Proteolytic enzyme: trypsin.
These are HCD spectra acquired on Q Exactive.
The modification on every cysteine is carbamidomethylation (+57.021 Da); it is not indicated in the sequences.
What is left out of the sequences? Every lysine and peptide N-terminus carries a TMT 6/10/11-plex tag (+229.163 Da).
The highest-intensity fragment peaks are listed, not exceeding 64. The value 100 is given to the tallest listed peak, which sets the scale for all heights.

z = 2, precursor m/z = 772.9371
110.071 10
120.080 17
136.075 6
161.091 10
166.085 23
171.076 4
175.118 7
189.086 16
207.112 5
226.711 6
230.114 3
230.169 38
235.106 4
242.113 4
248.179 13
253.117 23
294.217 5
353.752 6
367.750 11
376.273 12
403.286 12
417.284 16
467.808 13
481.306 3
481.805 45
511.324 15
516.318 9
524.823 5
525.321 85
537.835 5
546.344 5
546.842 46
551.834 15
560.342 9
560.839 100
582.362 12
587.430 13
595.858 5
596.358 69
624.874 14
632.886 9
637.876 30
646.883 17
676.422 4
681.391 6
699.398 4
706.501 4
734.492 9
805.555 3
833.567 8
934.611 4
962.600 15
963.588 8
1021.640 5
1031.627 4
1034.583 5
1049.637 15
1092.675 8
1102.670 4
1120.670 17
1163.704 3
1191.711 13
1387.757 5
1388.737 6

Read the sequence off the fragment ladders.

Precursor (2+) at m/z 772.9371: neutral mass 1543.860 Da.

The b ladder begins at 1.007 (a proton) and is read from the N-terminus:
b1 587.430: +586.423 = K(+229.16) with the terminal +229.16
b2 734.492: +147.062 = F
b3 833.567: +99.075 = V
b4 962.600: +129.033 = E
b5 1049.637: +87.037 = S
b6 1120.670: +71.033 = A
b7 1191.711: +71.041 = A
MH+ less water exceeds the last b ion by 335.15, corresponding to unidentified residues

Result: KFVESAA<gap 335.15>, incomplete where a mass is shown.

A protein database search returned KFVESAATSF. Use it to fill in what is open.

TSF weighs 335.148, for the gap of 335.15.
Peptide mass: 1543.865 Da (calculated).

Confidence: firm, 99%
Interpreted peaks: 120.080: immonium F, 161.091: int. TS-CO, 166.085: y1, 171.076: int. TS-H2O, 189.086: int. TS, 230.114: int. SAA, 230.169: intact tag, 235.106: y2-H2O, 253.117: y2, 516.318: b5-H2O++, 525.321: b5++, 551.834: b6-H2O++, 560.839: b6++, 587.430: b1, 596.358: b7++, 637.876: b8-H2O++, 646.883: b8++, 681.391: b9-H2O++, 706.501: a2, 734.492: b2, 833.567: b3, 934.611: a4, 962.600: b4, 963.588: b4 M+1, 1021.640: a5, 1031.627: b5-H2O, 1049.637: b5, 1092.675: a6, 1102.670: b6-H2O, 1120.670: b6, 1163.704: a7, 1191.711: b7